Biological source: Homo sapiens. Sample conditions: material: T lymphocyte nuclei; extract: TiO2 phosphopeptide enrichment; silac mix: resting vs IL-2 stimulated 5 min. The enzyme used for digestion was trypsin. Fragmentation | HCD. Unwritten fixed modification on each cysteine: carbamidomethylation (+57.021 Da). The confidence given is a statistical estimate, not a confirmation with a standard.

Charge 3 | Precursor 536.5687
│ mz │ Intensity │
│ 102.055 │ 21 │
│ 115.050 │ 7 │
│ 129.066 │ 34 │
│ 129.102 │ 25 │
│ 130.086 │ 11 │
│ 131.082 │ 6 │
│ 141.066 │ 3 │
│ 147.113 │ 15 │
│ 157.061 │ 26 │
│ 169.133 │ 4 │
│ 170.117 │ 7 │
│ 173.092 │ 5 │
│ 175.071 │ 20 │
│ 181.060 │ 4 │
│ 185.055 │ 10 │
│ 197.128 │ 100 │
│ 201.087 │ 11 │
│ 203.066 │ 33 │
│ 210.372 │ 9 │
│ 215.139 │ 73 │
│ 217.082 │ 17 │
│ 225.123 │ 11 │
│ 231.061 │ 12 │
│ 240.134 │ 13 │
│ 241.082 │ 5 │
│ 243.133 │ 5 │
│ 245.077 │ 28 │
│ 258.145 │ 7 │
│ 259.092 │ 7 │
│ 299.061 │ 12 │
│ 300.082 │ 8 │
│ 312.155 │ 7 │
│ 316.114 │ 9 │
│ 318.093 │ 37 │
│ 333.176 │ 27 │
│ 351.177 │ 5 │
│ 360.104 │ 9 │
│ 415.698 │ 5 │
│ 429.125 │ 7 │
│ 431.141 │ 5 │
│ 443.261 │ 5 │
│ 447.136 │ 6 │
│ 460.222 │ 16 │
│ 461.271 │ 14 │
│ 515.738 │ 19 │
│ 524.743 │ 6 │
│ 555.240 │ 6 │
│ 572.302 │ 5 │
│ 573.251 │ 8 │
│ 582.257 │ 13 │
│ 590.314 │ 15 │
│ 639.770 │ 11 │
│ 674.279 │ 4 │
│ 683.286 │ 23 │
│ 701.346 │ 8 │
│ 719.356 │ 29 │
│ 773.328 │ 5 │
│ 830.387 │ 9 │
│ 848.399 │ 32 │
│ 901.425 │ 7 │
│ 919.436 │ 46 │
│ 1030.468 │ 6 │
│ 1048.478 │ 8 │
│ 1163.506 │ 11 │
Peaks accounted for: a2 at 215.139, y8 at 919.436, internal-SDD at 318.093, internal-SD at 203.066, y7 at 848.399, y6 at 719.356, internal-DE at 245.077, y3 at 333.176, y1-H2O at 129.102, y12++ at 683.286, a1 at 102.055, internal-SD-CO at 175.071, y9-H2O++ at 515.738, internal-DE-CO at 217.082, y8++ at 460.222, y5 at 590.314, y1 at 147.113, y4 at 461.271, y10++ at 582.257, internal-DD at 231.061, b2-H2O at 225.123, y10 at 1163.506, y11++ at 639.770, internal-EA at 201.087, y1-NH3 at 130.086, internal-SD-H2O at 185.055, y7-H2O at 830.387, internal-DEA at 316.114, internal-DDE at 360.104, y9 at 1048.478, y6-H2O at 701.346, internal-SDD-H2O at 300.082, y10-H2O++ at 573.251, b3-H2O at 312.155, y2-H2O at 258.145, internal-EE at 259.092, y8-H2O at 901.425, y9++ at 524.743, internal-SDDE at 447.136, y9-H2O at 1030.468, internal-DDEA at 431.141, b2 at 243.133, y5-H2O at 572.302, internal-EA-CO at 173.092, y7-H2O++ at 415.698, y4-H2O at 443.261, y6-H2O++ at 351.177, internal-EE-H2O at 241.082, y12-H2O++ at 674.279
Sequence: EISDDEAEEEKGEK
Estimated probability: 99%
Alternative assignments: n/a
Mods: none
Molecular formula: C64H102N16O32
Monoisotopic mass: 1606.6846 Da
Mass error: -0.2 ppm